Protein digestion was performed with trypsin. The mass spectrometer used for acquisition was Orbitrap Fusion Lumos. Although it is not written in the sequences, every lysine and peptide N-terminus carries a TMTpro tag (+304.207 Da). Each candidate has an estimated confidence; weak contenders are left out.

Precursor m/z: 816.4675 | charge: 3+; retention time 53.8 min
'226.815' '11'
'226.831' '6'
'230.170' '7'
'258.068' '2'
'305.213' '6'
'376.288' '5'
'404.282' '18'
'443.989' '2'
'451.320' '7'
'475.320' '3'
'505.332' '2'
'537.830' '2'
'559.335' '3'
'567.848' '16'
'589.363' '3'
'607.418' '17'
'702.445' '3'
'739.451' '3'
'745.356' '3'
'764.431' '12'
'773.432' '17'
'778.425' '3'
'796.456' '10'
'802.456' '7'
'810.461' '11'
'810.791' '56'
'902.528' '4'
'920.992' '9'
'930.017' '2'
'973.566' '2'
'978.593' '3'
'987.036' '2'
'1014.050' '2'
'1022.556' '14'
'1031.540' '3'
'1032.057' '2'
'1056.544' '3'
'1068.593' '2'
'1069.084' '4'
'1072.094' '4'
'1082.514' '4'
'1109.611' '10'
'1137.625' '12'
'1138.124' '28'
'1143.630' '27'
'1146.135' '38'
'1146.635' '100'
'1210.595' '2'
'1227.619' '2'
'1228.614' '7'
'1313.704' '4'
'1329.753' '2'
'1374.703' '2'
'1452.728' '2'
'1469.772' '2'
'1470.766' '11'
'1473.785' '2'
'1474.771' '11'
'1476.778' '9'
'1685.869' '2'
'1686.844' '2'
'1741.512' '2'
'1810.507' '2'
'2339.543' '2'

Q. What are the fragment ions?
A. 607.418 is y2 +KR; 978.593 is y5 +EIE; 567.848 is y6^2 +R; 773.432 is y10^2; 930.017 is y13^2 +LAE; 987.036 is y14^2 +N; 1022.556 is y15^2 +A; 404.282 is b1 +V; 475.320 is b2 +A; 589.363 is b3 +N; 702.445 is b4 +L; 902.528 is b6 +AE; 973.566 is b7 +A; 1313.704 is b10 +QPD; 920.992 is b14^2; 559.335 is y6-NH3^2; 1329.753 is y8-NH3; 764.431 is y10-H2O^2; 1014.050 is y15-NH3^2; 376.288 is a1; 810.461 is precursor-H2O^3; 810.791 is precursor-NH3^3; 305.213 is cleaved tag

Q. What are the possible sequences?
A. VANLAEAQPDREIEKR
Certainty: secure

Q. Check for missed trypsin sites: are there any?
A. No cut occurred after R11 and K15, so the count is 2.

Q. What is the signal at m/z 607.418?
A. The ion y2 gives the peak at m/z 607.418; it corresponds to the last 2 residues (KR), charge 1+.